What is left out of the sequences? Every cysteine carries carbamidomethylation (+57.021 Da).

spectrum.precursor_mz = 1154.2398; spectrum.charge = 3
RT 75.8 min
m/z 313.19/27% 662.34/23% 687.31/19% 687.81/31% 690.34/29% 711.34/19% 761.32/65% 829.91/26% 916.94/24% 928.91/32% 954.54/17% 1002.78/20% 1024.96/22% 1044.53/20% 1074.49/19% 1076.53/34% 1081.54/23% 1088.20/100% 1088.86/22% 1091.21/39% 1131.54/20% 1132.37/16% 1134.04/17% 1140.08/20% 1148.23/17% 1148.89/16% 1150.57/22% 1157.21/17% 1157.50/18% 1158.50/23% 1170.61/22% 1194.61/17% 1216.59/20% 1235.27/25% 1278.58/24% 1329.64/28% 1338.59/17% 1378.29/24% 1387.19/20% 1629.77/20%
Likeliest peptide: none found

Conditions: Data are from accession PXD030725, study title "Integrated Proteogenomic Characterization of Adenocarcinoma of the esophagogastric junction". The origin of the sample is Homo sapiens. Experimental condition: material: esophagogastric junction tissue. Protein digestion was performed with trypsin. Data acquired on autoflex.